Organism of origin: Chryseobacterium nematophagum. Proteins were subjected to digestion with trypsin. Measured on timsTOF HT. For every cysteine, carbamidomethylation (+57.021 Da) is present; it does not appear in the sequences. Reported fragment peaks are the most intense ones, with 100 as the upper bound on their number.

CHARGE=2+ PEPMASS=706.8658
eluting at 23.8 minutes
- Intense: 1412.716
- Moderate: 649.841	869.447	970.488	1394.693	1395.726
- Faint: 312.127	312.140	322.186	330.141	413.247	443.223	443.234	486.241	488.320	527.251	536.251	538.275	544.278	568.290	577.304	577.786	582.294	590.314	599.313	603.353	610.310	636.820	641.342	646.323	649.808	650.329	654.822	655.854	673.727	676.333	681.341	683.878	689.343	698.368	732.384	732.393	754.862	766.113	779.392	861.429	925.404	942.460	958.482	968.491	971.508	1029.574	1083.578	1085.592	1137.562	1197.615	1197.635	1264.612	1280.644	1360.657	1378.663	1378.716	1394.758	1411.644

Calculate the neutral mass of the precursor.
1411.717 Da, i.e. (m/z − 1.00728) × 2.

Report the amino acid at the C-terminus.
It is arginine (R).

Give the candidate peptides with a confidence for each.
* NTNITHEDIVTR (almost certain, 99%)

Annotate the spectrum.
488.320 y4 | 603.353 y5 | 732.393 y6 | 869.447 y7 | 970.488 y8 | 1083.578 y9 | 1197.615 y10 | 599.313 y10++ | 649.841 y11++ | 330.141 b3 | 443.223 b4 | 544.278 b5 | 681.341 b6 | 925.404 b8 | 1137.562 b10 | 590.314 y10-H2O++ | 1280.644 y11-H2O | 312.127 b3-H2O | 527.251 b5-NH3 | 1412.716 prec